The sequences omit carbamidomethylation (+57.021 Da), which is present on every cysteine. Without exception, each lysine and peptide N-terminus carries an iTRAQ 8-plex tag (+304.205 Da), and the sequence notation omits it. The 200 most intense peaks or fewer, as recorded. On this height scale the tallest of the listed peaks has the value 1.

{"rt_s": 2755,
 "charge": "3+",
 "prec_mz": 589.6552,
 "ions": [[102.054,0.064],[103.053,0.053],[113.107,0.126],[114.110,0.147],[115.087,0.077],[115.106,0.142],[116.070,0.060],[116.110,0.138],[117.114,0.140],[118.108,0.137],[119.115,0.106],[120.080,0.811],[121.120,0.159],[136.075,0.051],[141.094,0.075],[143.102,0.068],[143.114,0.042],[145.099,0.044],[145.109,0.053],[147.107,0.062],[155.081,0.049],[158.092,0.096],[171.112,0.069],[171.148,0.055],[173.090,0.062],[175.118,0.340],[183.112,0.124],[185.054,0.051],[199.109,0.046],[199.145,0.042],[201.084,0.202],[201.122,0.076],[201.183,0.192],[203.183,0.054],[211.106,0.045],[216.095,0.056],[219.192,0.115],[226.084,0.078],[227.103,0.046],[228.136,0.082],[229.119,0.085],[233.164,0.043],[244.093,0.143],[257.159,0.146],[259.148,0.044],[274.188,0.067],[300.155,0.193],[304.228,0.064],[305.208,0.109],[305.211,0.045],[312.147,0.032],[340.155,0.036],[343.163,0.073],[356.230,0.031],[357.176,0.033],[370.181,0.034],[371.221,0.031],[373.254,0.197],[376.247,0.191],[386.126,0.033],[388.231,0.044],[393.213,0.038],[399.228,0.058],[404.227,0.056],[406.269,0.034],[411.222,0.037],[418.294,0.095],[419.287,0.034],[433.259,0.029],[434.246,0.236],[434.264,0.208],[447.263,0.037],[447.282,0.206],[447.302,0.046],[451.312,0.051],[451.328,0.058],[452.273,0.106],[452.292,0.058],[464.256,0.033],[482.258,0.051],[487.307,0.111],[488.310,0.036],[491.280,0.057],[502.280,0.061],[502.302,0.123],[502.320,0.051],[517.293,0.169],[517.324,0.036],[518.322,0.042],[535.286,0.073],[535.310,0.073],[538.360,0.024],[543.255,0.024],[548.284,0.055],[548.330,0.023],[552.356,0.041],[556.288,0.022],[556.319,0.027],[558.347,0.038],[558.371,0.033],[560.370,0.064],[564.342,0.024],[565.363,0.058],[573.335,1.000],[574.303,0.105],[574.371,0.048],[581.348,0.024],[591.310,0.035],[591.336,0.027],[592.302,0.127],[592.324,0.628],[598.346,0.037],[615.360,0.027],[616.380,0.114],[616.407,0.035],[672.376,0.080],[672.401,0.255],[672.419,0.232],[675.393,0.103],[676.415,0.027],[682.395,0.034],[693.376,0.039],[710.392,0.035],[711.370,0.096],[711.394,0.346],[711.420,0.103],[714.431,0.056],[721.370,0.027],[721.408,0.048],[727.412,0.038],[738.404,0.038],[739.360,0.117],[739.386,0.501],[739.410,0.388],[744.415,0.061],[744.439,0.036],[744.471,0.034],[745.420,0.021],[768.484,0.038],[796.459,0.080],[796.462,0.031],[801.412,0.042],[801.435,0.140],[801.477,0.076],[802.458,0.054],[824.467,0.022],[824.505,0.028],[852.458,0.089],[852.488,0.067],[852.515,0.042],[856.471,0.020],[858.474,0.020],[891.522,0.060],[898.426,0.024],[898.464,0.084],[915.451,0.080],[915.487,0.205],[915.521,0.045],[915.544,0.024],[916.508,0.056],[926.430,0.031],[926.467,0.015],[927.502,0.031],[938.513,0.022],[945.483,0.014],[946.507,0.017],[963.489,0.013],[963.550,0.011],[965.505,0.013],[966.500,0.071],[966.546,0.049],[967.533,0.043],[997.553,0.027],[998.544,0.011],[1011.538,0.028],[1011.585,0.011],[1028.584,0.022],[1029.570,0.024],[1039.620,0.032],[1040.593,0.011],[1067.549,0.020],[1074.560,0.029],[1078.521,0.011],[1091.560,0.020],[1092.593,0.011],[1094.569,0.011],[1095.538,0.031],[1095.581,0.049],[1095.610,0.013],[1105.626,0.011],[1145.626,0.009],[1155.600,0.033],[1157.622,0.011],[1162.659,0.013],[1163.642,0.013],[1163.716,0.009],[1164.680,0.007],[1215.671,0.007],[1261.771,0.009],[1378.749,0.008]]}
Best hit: ETGFLNEVAEVVR (high)
PTMs: only the fixed ones
Elemental formula: C71[13C]7H127N20[15N]O25
Monoisotopic mass: 1765.9517 Da
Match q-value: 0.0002
Neutral mass: 1765.944 Da
Stretches of unproven order: none
Ion assignments: 102.054 (imm. E); 113.107 (reporter); 114.110 (reporter); 115.106 (reporter); 116.110 (reporter); 117.114 (reporter); 118.108 (reporter); 119.115 (reporter); 121.120 (reporter); 158.092 (y1-NH3); 175.118 (y1); 257.159 (y2-NH3); 274.188 (y2); 300.155 (internal EVA); 305.211 (tag ion); 343.163 (internal NEV); 356.230 (y3-NH3); 357.176 (internal LNE); 373.254 (y3); 434.264 (b1); 502.302 (y4); 517.293 (b2-H2O); 535.310 (b2); 556.319 (y5-NH3); 573.335 (y5); 574.303 (b3-H2O); 592.324 (b3); 672.401 (y6); 711.394 (a4); 721.370 (b4-H2O); 739.386 (b4); 801.435 (y7); 852.488 (b5); 898.464 (y8-NH3); 915.487 (y8); 1011.538 (y9-NH3); 1028.584 (y9); 1078.521 (b7-NH3); 1095.581 (b7); 1157.622 (y10-H2O)
Further peaks fit a co-eluting peptide: AAIDSNSQVGTIFQVLQTR [z=4] - 404.227 (y3); 560.370 (b3); 616.380 (y5); 675.393 (b4); 744.439 (y6); 1091.560 (b8); 1162.659 (y10)

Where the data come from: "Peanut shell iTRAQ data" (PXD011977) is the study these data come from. The sample was sourced from Arachis hypogaea. Recorded for this sample: run type: fraction series; material: shell; extract: high-pH reversed-phase peptide fraction; itraq channels: mixed treatment conditions. The protein sample was treated with trypsin for digestion. The measurements were made on TripleTOF 5600.